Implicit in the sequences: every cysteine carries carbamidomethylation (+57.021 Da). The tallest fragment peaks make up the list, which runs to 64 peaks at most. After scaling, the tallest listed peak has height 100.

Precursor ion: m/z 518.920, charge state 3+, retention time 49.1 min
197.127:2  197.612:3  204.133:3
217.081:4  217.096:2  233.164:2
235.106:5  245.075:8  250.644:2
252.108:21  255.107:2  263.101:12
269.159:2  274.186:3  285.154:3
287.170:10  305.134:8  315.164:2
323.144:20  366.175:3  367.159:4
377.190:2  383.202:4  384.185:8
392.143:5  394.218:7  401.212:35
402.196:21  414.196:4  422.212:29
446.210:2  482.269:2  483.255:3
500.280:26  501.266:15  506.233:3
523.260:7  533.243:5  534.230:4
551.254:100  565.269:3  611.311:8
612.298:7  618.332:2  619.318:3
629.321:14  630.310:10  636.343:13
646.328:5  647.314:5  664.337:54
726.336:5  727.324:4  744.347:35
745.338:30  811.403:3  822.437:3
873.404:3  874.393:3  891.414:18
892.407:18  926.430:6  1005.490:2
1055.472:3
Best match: HNAVEIFDEVNT[Dehydrated]GK, probability 0.90
Calculated monoisotopic mass: 1553.7474 Da; Share of listed intensity explained: 80%; Cleavages seen: 11 of 13; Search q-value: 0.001; Neutral mass: 1553.738 Da; Residues the ladder does not order: H1-N2, G13-K14
Explained peaks: y2 = 204.133, int(DE-CO) = 217.081, int(FD-CO) = 235.106, int(DE) = 245.075, y5 2+ = 250.644, b2 = 252.108, int(NT[Dehydrated]G) = 255.107, int(FD) = 263.101, y3-H2O = 269.159, int(NAV) = 285.154, y3 = 287.170, b3-H2O = 305.134, y6 2+ = 315.164, b3 = 323.144, y4-H2O = 383.202, y4-NH3 = 384.185, int(FDE) = 392.143, a4 = 394.218, y4 = 401.212, int(NAVE) = 414.196, b4 = 422.212, y8 2+ = 446.210, y5-H2O = 482.269, y5-NH3 = 483.255, y5 = 500.280, a5 = 523.260, b5-H2O = 533.243, b5-NH3 = 534.230, b5 = 551.254, y6-H2O = 611.311, y6-NH3 = 612.298, y6 = 629.321, a6 = 636.343, b6-H2O = 646.328, b6-NH3 = 647.314, b6 = 664.337, y7-H2O = 726.336, y7-NH3 = 727.324, y7 = 744.347, b7 = 811.403, y8-H2O = 873.404, y8-NH3 = 874.393, y8 = 891.414, b8 = 926.430, b9 = 1055.472

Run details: The proteins underwent trypsin digestion. Fragmentation by HCD; spectra measured on Orbitrap Fusion Lumos.